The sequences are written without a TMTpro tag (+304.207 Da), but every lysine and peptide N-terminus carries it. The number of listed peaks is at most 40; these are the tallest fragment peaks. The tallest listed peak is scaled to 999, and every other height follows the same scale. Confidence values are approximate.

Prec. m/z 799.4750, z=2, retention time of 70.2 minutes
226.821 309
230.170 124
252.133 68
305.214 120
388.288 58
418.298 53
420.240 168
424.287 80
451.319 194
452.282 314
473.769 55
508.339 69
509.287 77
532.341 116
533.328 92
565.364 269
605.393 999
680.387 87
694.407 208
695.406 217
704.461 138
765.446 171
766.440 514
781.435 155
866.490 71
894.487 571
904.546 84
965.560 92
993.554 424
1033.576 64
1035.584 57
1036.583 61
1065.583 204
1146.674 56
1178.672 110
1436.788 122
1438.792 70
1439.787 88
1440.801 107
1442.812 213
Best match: FIEAEVPGK
Confidence: 0.99
Runners-up: none close
Mods: only the fixed ones | Molecular formula: C62[13C]14H122N12[15N]4O20 | Matched intensity: 56% | Cleavages seen: 8 of 8 | Source protein: MotA/TolQ/ExbB proton channel domain-containing protein (Bd1168, Q6MNS0) | Residues: 53-61 | Measured neutral mass: 1596.935 Da
Peaks accounted for: 451.319 (y1) | 508.339 (y2) | 605.393 (y3) | 704.461 (y4) | 904.546 (y6) | 1033.576 (y7) | 1146.674 (y8) | 452.282 (b1) | 565.364 (b2) | 694.407 (b3) | 765.446 (b4) | 894.487 (b5) | 993.554 (b6) | 424.287 (a1) | 866.490 (a5) | 965.560 (a6) | 305.214 (tag ion)

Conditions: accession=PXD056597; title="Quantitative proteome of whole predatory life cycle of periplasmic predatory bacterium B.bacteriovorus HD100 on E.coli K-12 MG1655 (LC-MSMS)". Source species: Bdellovibrio bacteriovorus HD100. Recorded for this sample: strain: HD100 and K-12 MG1655; material: cell pellet; genotype: wild type; medium: Ca/HEPES buffer. Proteolysis was carried out with trypsin. Instrument = Orbitrap Fusion Lumos.